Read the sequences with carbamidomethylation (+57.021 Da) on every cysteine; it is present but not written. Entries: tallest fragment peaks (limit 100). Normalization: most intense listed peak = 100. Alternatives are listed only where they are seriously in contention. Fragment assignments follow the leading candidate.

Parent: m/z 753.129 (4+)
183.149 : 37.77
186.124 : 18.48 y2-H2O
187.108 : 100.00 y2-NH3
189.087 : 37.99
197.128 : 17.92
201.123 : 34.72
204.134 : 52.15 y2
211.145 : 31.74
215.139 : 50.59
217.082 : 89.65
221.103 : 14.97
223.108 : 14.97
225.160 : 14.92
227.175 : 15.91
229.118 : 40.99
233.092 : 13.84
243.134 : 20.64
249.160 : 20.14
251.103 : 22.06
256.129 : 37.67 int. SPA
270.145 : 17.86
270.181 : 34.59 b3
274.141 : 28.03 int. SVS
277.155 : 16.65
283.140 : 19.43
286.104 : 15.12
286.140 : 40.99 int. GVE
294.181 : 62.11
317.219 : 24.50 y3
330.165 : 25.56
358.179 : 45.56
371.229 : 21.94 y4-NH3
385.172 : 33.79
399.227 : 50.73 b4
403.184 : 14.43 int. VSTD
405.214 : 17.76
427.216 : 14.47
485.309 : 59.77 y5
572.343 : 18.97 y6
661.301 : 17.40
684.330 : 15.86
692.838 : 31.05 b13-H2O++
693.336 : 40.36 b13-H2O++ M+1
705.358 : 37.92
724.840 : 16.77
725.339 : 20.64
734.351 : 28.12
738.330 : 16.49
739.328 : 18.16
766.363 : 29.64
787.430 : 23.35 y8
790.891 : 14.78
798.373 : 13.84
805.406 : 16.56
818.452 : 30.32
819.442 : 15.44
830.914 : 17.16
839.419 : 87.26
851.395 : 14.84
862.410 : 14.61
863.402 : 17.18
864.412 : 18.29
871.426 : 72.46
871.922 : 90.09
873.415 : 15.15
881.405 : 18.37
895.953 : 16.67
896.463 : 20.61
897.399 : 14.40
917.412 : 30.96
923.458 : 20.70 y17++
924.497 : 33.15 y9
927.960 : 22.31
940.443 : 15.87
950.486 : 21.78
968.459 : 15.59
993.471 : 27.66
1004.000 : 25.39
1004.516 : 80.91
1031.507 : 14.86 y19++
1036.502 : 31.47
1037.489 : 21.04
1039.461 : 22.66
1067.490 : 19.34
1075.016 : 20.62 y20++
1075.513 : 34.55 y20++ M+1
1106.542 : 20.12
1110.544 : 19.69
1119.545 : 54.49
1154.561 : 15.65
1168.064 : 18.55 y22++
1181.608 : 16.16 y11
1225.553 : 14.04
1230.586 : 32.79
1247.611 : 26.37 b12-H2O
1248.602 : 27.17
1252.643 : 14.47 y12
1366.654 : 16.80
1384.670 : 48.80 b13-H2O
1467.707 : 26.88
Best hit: LGVEIYSVSTDTHFAHAAWHNTSPAIGK - 99%
Intensity explained: 30%
Bonds covered: 14 of 27
Precursor neutral mass: 3008.487 Da
Stretches of unproven order: L1-V3, I5-Y6, S7-V8, T10-D11, T12-H16, A18-W19, N21-T22, P24-A25, G27-K28

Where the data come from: Protease: trypsin. Spectra were recorded on Q Exactive using HCD fragmentation.